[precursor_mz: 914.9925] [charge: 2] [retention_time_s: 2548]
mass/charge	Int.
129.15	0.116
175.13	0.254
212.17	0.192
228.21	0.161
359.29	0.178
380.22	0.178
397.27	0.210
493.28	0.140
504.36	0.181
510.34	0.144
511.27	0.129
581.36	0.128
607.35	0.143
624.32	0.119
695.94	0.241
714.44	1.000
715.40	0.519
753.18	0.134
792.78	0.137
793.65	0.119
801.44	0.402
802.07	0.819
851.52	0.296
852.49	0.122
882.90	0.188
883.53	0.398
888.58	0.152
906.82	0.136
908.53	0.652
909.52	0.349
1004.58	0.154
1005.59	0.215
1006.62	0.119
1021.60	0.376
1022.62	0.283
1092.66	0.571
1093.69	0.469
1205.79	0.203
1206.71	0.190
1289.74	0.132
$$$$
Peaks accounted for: 175.13 y1 +R, 504.36 y6, 714.44 y8 +PL, 851.52 y9 +H, 908.53 y10 +G, 1021.60 y11 +L, 1092.66 y12 +A, 1205.79 y13 +I, 695.94 y16++ +GGA, 753.18 y17++ +N, 801.44 y18++ +P, 228.21 b2 +LN, 624.32 b7, 1004.58 y11-NH3, 607.35 b7-NH3, 792.78 b18++ or y18-H2O++, 715.40 y8 isotope, 852.49 y9 isotope, 909.52 y10 isotope, 1022.62 y11 isotope, 1093.69 y12 isotope, 1206.71 y13 isotope
Sequence: LNPNGGAIALGHPLGGSGAR, probability 0.99
Modifications: none
Calculated mass: 1827.9704 Da
Error: +0.0 ppm
Matched intensity: 65%
Bonds covered: 11 of 19
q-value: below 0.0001
Neutral mass: 1827.970 Da
Residues the ladder does not order: L1-N2, G5-A7, P13-L14, G15-A19

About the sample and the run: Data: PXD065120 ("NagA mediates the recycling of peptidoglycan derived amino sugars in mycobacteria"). Source species: Mycolicibacterium smegmatis. The sample: material: whole cells; medium: Middlebrook 7H9; time: mid-exponential phase (OD600 0.8); genotype: wild type. Enzyme: trypsin. MS/MS acquired on Orbitrap Fusion. The fragment scans are low resolution (about ±0.5 m/z).